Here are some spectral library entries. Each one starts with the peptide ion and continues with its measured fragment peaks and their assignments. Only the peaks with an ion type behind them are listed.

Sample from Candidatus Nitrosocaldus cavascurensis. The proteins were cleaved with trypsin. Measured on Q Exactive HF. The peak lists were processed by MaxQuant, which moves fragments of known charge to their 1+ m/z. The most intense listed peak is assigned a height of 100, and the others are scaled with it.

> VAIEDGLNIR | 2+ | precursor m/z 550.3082
```text
86.097 = 100.0 (imm L/I)
102.055 = 3.8 (imm E)
143.118 = 24.0 (a2)
157.134 = 11.2 (int AI-CO)
171.113 = 34.3 (b2)
175.119 = 8.0 (y1)
185.129 = 4.9 (int AI)
215.139 = 32.5 (int IE-CO)
243.134 = 37.2 (int IE)
284.197 = 5.8 (b3)
402.245 = 5.3 (y3)
572.351 = 35.5 (y5)
687.378 = 52.3 (y6)
798.409 = 8.7 (y7-H2O)
816.420 = 72.0 (y7)
929.505 = 40.1 (y8)
1000.541 = 17.1 (y9)
```
Est. probability: 0.99

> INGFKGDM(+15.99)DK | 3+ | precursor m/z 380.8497
```text
84.081 = 21.6 (imm K-NH3)
86.097 = 100.0 (imm L/I)
120.081 = 14.5 (imm F)
129.102 = 46.6 (y1-H2O)
130.086 = 6.7 (y1-NH3)
147.113 = 8.9 (y1)
262.140 = 4.5 (y2)
319.140 = 4.4 (int NGF)
345.176 = 5.4 (y3-CH4SO)
355.162 = 4.6 (y6++)
409.174 = 7.0 (y3)
428.696 = 3.5 (y7++)
457.207 = 7.4 (y8++)
505.715 = 9.3 (y9-NH3++)
517.224 = 15.4 (y5-CH4SO)
581.222 = 28.7 (y5)
645.318 = 5.9 (y6-CH4SO)
709.317 = 11.2 (y6)
849.410 = 5.8 (y8-CH4SO)
963.453 = 14.7 (y9-CH4SO)
1027.450 = 16.0 (y9)
```
Est. probability: 0.99

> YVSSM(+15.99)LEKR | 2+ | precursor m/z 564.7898
```text
84.081 = 9.7 (imm K-NH3)
86.097 = 5.2 (imm L/I)
136.076 = 64.4 (imm Y)
175.119 = 18.0 (y1)
235.144 = 94.2 (a2)
263.139 = 26.7 (b2)
303.213 = 11.5 (y2)
483.254 = 5.5 (y8++)
545.339 = 8.6 (y4)
779.407 = 9.0 (y6)
802.442 = 69.2 (y7-CH4SO)
866.439 = 100.0 (y7)
```
Est. probability: 0.99

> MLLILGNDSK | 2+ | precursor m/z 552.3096
```text
84.081 = 34.8 (imm K-NH3)
86.097 = 89.5 (imm L/I)
104.053 = 19.7 (imm M)
129.102 = 25.2 (y1-H2O)
130.086 = 9.4 (y1-NH3)
147.113 = 22.8 (y1)
217.137 = 100.0 (a2)
234.145 = 17.2 (y2)
245.132 = 70.1 (b2)
358.215 = 41.4 (b3)
520.236 = 43.1 (y5)
633.320 = 80.3 (y6)
746.402 = 58.3 (y7)
859.489 = 50.8 (y8)
```
Est. probability: 0.99

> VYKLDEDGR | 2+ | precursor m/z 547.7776
```text
84.081 = 21.8 (imm K-NH3)
86.097 = 16.3 (imm L/I)
136.076 = 30.5 (imm Y)
175.119 = 9.7 (y1)
232.140 = 33.6 (y2)
235.144 = 38.0 (a2)
263.139 = 6.5 (b2)
292.165 = 17.4 (int YK)
347.168 = 5.4 (y3)
408.199 = 6.4 (y7-NH3++)
476.210 = 11.0 (y4)
504.319 = 5.0 (b4)
591.237 = 45.7 (y5)
704.321 = 87.3 (y6)
832.414 = 100.0 (y7)
995.479 = 32.9 (y8)
1094.548 = 20.5 (precursor)
```
Est. probability: 0.99